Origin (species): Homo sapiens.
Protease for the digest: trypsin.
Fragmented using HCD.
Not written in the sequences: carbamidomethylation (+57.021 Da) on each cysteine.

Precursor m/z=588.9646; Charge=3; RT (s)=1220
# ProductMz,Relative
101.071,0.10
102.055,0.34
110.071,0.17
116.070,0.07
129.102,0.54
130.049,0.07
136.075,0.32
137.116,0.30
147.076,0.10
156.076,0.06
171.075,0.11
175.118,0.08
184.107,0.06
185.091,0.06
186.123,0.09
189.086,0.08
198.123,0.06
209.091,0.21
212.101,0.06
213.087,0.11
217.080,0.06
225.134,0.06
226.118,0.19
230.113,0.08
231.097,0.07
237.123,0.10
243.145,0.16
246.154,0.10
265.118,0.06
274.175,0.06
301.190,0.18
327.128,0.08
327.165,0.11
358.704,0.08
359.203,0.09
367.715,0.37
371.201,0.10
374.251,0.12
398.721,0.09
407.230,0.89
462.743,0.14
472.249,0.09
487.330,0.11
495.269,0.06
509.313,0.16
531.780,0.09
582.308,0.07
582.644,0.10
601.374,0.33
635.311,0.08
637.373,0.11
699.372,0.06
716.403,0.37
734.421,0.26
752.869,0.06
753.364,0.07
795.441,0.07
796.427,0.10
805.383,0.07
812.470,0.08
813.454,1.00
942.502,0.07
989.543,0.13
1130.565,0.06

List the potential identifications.
NKQTYSTEPN(+0.98)NLKAR - 0.98

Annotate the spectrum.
{"y1": 175.118, "y2": 246.154, "y3": 374.251, "y4": 487.330, "y5": 601.374, "y5²⁺": 301.190, "y6": 716.403, "y6²⁺": 358.704, "y7": 813.454, "y7²⁺": 407.230, "y8": 942.502, "y10": 1130.565, "b2": 243.145, "b3": 371.201, "b4": 472.249, "b5": 635.311, "y6-NH3": 699.372, "y7-NH3": 796.427, "y7-NH3²⁺": 398.721, "y8-H2O²⁺": 462.743, "y13-H2O²⁺": 752.869, "y13-NH3²⁺": 753.364, "b2-H2O": 225.134, "b2-NH3": 226.118, "b7-H2O": 805.383, "int. ST-H2O": 171.075, "int. PN(+0.98)-CO": 185.091, "int. ST": 189.086, "int. QT-H2O": 212.101, "int. PN(+0.98)": 213.087, "int. QT": 230.113, "int. TE": 231.097, "int. TY-CO": 237.123, "int. TY": 265.118, "int. PN(+0.98)N": 327.128, "immonium Q": 101.071, "immonium E": 102.055, "immonium Y": 136.075}

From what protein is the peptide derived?
Large ribosomal subunit protein eL28 (RPL28, P46779), residues 21 to 35.

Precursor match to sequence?
The mass error is -4.7 ppm, as the calculated m/z is 588.9674.

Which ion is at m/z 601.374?
mz=601.374; ion=y5; description=the last 5 residues (NLKAR), charge 1+